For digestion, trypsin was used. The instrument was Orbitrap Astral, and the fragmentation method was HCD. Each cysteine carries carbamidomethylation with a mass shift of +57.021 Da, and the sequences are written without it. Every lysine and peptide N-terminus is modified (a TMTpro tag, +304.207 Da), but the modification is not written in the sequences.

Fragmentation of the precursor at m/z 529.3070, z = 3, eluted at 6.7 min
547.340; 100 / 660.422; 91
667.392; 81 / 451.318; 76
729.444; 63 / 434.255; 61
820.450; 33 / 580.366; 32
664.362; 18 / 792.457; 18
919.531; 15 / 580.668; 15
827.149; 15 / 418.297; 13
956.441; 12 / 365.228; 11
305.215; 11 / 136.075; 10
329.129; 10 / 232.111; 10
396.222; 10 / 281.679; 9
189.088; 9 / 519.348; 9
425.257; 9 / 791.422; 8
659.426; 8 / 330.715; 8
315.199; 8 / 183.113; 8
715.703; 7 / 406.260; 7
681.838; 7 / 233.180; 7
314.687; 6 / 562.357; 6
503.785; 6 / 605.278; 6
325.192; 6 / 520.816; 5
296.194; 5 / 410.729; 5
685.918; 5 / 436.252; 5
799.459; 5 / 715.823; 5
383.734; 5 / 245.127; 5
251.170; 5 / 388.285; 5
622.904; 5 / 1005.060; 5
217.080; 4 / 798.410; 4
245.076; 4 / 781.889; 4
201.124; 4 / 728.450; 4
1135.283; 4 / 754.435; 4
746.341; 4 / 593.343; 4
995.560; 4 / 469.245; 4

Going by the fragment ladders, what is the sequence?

The precursor appears at m/z 529.3070 with charge 3+; its neutral mass is 1584.899 Da.

In the y series, reading runs from the C-terminus and begins at water plus a proton (19.018):
y1 451.318: +432.300 = K(+304.21)
y2 580.366: +129.048 = E
y3 667.392: +87.026 = S
From the last y ion to the intact peptide (MH+): 918.51 = a gap of unknown composition

b-ion ladder, read starting at the N-terminus, from a single proton (1.007):
b1 434.255: +433.248 = E with the terminal +304.21
b2 547.340: +113.085 = L/I
b3 660.422: +113.082 = L/I
b4 820.450: +160.028 = C(+57.02)

The complement of y 667.392 lies 99.07 from b 820.450: V

Match = ELLCVSEK, mass (calc.) = 1584.904 Da. The masses do not tell L from I, so that choice is not read from the ladders.

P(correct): 99%
Marked peaks: 451.318 y1+; 580.366 y2+; 667.392 y3+; 383.734 y4++; 434.255 b1+; 547.340 b2+; 660.422 b3+; 820.450 b4+; 281.679 y2-H2O++; 325.192 y3-H2O++; 406.260 a1+; 519.348 a2+; 792.457 a4+; 189.088 SE-CO internal; 217.080 SE internal; 305.215 intact tag